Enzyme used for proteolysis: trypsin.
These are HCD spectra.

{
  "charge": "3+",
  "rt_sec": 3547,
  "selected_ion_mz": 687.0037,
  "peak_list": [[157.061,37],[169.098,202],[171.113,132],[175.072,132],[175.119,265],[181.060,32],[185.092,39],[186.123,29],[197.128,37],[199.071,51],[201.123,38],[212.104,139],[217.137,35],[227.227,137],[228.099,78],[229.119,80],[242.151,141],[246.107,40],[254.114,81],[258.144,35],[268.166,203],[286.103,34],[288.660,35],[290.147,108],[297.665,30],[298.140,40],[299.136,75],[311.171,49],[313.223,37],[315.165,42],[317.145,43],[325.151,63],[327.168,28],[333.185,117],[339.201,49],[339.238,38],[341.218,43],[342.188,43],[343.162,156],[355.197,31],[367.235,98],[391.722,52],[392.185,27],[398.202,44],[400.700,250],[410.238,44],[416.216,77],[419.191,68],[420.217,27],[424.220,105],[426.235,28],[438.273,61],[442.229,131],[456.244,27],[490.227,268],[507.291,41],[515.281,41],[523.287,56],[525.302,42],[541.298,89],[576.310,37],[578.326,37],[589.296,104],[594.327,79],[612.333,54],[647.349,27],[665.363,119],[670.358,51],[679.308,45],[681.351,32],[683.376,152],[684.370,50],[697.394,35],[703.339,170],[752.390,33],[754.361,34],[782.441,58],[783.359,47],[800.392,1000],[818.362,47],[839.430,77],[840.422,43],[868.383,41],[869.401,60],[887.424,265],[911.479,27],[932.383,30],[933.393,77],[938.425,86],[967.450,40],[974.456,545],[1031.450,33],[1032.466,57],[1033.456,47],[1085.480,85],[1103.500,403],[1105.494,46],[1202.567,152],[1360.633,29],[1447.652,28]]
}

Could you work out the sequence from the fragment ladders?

Given a precursor m/z of 687.0037 and a charge of 3+, the neutral mass equals 2057.989 Da.

Stepping through the y ions from the C-terminus, beginning from water plus a proton (19.018):
y1 175.119: +156.101 = R
y2 290.147: +115.028 = D
y3 419.191: +129.044 = E
y4 490.227: +71.036 = A
y5 589.296: +99.069 = V
y6 703.339: +114.043 = N
y7 800.392: +97.053 = P
y8 887.424: +87.032 = S
y9 974.456: +87.032 = S
y10 1103.500: +129.044 = E
y11 1202.567: +99.067 = V
y13 1360.633: +158.066 = maybe A + S, or G + T; order not shown
End of the y ladder to MH+: 698.36 = a stretch that the mass alone does not identify

b ladder, starting at 1.007 for a proton, read from the N-terminus:
b2 175.072: +174.065 = maybe A + C, or S + S; order not shown
b4 343.162: +168.090 = maybe A + P; order not shown
b5 442.229: +99.067 = V
b6 541.298: +99.069 = V
b7 612.333: +71.035 = A

From b 612.333, y 1360.633 and the neutral mass: 87.04 = S

So far the sequence reads [174.065 Da][168.090 Da]VVAS[158.066 Da]VESSPNVAEDR, with masses in place of the unread parts.

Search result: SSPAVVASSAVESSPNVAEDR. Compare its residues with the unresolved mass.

174.065 Da is SS, whose residues add up to 174.064.
168.090 Da is PA, whose residues add up to 168.090.
158.066 Da is SA, whose residues add up to 158.069.
The whole peptide comes to 2057.987 Da, against 2057.989 measured.

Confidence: very strong
Fragment annotation:
mz,ion
157.06,b2-H2O
169.10,internal PA
171.11,internal AV
175.07,b2
175.12,y1
185.09,internal SP
201.12,internal VE-CO
212.10,internal PN
228.10,internal ASS-H2O
229.12,internal VE
246.11,internal ASS
254.11,b3-H2O
258.14,internal VAS
268.17,internal PAV
290.15,y2
299.14,internal SPN
311.17,internal PNV
315.17,a4
317.15,internal ASSA
325.15,b4-H2O
341.22,internal AVVA
343.16,b4
355.20,internal SPAV
367.24,internal PAVV
392.19,y7-NH3++
398.20,internal SPNV
400.70,y7++
419.19,y3
424.22,b5-H2O
438.27,internal PAVVA
442.23,b5
490.23,y4
523.29,b6-H2O
525.30,internal PAVVAS
541.30,b6
589.30,y5
594.33,b7-H2O
612.33,b7
703.34,y6
783.36,y7-NH3
800.39,y7
839.43,b10-H2O
887.42,y8
974.46,y9
1085.48,y10-H2O
1103.50,y10
1202.57,y11
1360.63,y13